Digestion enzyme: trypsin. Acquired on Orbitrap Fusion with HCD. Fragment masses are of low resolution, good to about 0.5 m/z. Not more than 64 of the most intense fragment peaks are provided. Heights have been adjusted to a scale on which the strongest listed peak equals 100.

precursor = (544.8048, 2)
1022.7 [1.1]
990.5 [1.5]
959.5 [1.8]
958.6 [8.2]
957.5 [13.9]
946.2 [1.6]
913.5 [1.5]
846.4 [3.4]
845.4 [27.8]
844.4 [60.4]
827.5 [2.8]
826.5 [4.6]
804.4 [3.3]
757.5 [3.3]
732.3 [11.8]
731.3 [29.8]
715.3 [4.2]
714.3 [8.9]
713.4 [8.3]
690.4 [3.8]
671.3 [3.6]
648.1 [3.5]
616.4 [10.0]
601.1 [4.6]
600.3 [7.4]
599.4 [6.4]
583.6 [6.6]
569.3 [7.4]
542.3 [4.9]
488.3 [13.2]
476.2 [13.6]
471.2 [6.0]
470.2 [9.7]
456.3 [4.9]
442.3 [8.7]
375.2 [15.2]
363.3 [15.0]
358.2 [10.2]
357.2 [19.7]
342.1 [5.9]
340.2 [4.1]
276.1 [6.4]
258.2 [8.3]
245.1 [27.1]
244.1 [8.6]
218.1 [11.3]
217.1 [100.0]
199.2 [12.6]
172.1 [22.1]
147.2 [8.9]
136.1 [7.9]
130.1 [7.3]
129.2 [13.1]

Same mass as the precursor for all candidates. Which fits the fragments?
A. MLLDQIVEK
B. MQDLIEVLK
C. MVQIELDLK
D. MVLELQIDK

MLLDQIVEK, choice A. Looking at matched b and y ions, we get 12 for A, 8 for B, 7 for C and 6 for D.

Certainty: very strong
Annotated peaks:
147.2 → y1
217.1 → a2
245.1 → b2
258.2 → y2-H2O
276.1 → y2
340.2 → b3-H2O
357.2 → y3-H2O or y6-H2O 2+
375.2 → y3
470.2 → y4-H2O or y8-H2O 2+
488.3 → y4
599.4 → y5-NH3
616.4 → y5
713.4 → y6-H2O
714.3 → b6
715.3 → b6 isotope
731.3 → y6
732.3 → y6 isotope
826.5 → y7-H2O
827.5 → y7-H2O isotope
844.4 → y7
845.4 → y7 isotope
957.5 → y8
958.6 → y8 isotope